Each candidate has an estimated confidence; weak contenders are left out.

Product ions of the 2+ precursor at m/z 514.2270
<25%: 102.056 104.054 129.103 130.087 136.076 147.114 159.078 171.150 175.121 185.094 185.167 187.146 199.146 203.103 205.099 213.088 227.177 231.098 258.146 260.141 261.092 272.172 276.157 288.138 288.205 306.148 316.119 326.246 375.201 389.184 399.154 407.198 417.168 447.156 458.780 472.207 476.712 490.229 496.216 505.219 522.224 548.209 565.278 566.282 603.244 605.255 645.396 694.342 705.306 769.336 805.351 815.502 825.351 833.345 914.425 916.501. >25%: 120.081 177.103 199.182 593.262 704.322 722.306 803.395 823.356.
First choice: GFTEADMEK, confident
Calculated mass: 1026.4328 Da
Precursor mass error: +6.5 ppm
Share of listed intensity explained: 63%
Protein: Serine hydroxymethyltransferase (glyA, A0A4P6HII6)
Location: 367-375
Observed mass: 1026.439 Da
Stretches of unproven order: G1-F2
Fragment matches:
mz,ion
147.114,y1
276.157,y2
407.198,y3
522.224,y4
593.262,y5
722.306,y6
823.356,y7
205.099,b2
306.148,b3
129.103,y1-H2O
130.087,y1-NH3
258.146,y2-H2O
389.184,y3-H2O
805.351,y7-H2O
476.712,y8-H2O 2+
288.138,b3-H2O
603.244,b6-H2O
177.103,a2
505.219,prec-H2O 2+
203.103,int(TE-CO)
213.088,int(TE-H2O)
231.098,int(TE)
261.092,int(ME)
447.156,int(EADM)
102.056,imm(E)
104.054,imm(M)
120.081,imm(F)

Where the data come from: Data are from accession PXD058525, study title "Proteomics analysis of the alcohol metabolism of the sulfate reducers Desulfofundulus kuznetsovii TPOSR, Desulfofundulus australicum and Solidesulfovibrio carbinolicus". Conditions of this sample: material: cells; genotype: wild type; treatment: electron donor: ethanol; dose: 20 mM; medium: sulfate basal medium with cobalt and vitamin B12; time: mid-exponential phase. Protease used: trypsin. The mass spectrometer used was Orbitrap Exploris 480, with HCD as the fragmentation method.